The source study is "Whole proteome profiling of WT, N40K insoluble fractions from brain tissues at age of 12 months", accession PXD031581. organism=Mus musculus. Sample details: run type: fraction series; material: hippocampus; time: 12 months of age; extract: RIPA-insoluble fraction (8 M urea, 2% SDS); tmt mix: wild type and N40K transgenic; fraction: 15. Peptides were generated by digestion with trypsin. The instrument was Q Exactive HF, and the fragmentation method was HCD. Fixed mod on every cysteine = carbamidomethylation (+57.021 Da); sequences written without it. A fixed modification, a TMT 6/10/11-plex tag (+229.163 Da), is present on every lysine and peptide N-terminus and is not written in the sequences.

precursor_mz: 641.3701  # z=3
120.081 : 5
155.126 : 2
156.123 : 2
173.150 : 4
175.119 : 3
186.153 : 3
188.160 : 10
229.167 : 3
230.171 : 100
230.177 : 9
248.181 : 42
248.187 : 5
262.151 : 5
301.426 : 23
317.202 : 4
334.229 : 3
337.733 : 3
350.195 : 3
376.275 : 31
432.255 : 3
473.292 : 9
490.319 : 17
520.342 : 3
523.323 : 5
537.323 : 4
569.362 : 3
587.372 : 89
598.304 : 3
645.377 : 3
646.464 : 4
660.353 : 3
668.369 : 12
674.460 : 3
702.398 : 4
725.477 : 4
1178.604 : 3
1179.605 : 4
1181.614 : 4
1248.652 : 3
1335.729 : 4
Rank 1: SKPSSQFDPNK, very high
Mods: only the fixed ones | Elemental formula: C77[13C]12H143N18[15N]3O25 | Calculated mass: 1921.0878 Da | Error: +0.4 ppm | Matched intensity: 66% | Backbone bonds with an ion: 8 of 10 | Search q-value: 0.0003 | From protein: Exosome complex component 10 (Exosc10, P56960)
What each peak is: 120.081 [Imm-F], 230.171 [whole tag], 317.202 [b1], 337.733 [b2²⁺], 376.275 [y1], 473.292 [b5²⁺], 490.319 [y2], 537.323 [b6²⁺], 569.362 [y3-H2O], 587.372 [y3], 646.464 [a2], 668.369 [b8²⁺], 674.460 [b2], 702.398 [y4], 1248.652 [y9], 1335.729 [b8]